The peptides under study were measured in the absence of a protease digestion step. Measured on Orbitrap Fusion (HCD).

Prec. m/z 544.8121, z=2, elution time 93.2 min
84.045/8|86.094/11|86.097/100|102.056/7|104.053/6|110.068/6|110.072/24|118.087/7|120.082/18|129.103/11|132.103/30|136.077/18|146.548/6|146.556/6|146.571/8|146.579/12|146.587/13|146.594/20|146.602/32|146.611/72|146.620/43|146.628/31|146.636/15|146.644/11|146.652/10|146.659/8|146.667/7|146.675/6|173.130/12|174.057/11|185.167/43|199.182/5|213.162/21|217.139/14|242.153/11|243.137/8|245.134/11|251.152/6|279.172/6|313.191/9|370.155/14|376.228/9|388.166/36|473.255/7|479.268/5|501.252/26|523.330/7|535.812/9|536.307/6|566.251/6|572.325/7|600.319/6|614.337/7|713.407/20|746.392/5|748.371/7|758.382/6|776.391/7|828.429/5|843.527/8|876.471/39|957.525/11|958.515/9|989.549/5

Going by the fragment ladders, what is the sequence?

Precursor: m/z 544.8121; charge: 2+; neutral mass: 1087.610 Da.

From a start of water plus a proton (19.018), the y ions read from the C-terminal end:
y1 132.103: +113.085 = L/I
y2 279.172: +147.069 = F
y3 376.228: +97.056 = P
y(n) 876.471: +500.243 = an open gap
y(n) 989.549: +113.078 = L/I
Last y ion to whole peptide (MH+): 99.07 = V

From the N-terminus, the b series, with one proton (1.007) as its origin:
b2 213.162: +212.155 = possibly L/I + V
b(n) 600.319: +387.157 = an open gap
b(n) 713.407: +113.088 = L/I
b(n) 957.525: +244.118 = possibly F + P, or L/I + M
From the last b ion to the whole peptide (MH+, less water): 113.08 = L/I

What the steps support is VL<gap 387.157>LPFL; they leave the rest open. I and L are not distinguished.

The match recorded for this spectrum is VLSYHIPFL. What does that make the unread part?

SYH weighs 387.154, for the gap of 387.157.
Peptide mass: 1087.607 Da (calculated).

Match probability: 99%
Ion assignments:
86.097,imm. L/I
185.167,a2
876.471,y7
388.166,int. SYH
132.103,y1
501.252,int. LSYH
110.072,imm. H
213.162,b2
713.407,b6
120.082,imm. F
136.077,imm. Y
370.155,int. SYH-H2O
957.525,b8
376.228,y3
535.812,parent-H2O^2+
572.325,a5
279.172,y2
536.307,parent-NH3^2+
600.319,b5
989.549,y8
479.268,b8^2+